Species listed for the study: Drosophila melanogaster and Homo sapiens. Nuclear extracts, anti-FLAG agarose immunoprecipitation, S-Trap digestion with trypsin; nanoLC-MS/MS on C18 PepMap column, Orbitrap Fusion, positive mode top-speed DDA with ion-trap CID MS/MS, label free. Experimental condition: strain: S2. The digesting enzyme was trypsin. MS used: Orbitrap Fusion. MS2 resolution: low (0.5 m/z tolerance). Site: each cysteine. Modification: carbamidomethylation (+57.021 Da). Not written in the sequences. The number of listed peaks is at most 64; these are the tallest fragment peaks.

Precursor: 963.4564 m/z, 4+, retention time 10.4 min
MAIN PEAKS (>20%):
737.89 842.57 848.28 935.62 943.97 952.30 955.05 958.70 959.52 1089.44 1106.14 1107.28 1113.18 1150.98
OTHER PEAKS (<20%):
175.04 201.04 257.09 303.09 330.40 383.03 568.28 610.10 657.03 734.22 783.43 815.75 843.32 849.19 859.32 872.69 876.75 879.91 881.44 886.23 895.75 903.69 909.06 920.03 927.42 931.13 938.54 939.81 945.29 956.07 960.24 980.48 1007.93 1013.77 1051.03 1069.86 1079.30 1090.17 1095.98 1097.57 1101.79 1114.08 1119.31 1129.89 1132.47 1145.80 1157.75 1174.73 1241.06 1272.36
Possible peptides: {"LSEANANNMNHLPPHPQQQHQQQQQQQQQHQR": "firm"}
Elemental formula: C157H244N60O53S
Monoisotopic mass: 3849.7963 Da
Matched intensity: 34%
Bonds covered: 11 of 31
From protein: SANT domain protein SMRTER (Smr, Q9U4I2)
Residues: 422-453
Observed mass: 3849.796 Da
Residues the ladder does not order: L1-S2, E3-A4, A6-M9, N10-L12, P13-H15, P16-H20, Q29-H30
Peak identities: 848.28 is y20+++, 737.89 is y17+++, 1106.14 is y17++, 1150.98 is y28+++, 1113.18 is y27+++, 1089.44 is y26+++ or b28-H2O+++, 952.30 is y7, 568.28 is y4, 1129.89 is b20++, 1174.73 is y18++ or y29+++, 945.29 is b9, 927.42 is b9-H2O, 201.04 is b2, 303.09 is y2, 175.04 is y1